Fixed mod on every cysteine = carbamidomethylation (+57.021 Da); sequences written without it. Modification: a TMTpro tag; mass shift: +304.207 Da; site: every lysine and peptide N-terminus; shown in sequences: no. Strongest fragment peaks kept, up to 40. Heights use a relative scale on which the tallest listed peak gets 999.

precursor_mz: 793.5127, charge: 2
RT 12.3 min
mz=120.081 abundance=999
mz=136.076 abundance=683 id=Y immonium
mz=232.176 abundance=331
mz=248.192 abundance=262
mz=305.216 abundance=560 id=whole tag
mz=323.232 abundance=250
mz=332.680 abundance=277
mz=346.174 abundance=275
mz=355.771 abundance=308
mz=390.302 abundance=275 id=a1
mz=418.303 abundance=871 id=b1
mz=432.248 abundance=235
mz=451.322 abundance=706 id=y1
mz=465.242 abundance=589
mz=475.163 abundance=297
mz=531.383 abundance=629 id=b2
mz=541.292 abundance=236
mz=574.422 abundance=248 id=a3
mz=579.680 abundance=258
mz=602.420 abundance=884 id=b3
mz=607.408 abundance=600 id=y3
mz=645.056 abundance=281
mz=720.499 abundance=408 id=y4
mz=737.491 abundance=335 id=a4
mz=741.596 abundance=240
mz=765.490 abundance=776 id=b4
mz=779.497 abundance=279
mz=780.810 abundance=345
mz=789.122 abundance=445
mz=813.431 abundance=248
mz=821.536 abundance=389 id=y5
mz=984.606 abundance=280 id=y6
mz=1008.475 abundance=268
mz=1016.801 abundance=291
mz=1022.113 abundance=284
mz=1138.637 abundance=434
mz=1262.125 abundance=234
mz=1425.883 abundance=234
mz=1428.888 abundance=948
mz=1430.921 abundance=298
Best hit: LLAYTLGVK (prob. 0.99)
Modifications: only the fixed ones
Calculated monoisotopic mass: 1585.0100 Da
Intensity explained: 46%
Cleavages seen: 7 of 8
Termini: one end was not made by the enzyme
Residues the ladder does not order: G7-V8

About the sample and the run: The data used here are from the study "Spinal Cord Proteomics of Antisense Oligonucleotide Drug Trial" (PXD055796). Taxon: Homo sapiens. Recorded for this sample: run type: fraction series; material: spinal cord tissue; extract: high-pH reversed-phase peptide fraction; fraction: 56. The digesting enzyme was trypsin. Fragmentation was carried out by HCD, with Orbitrap Astral as the instrument.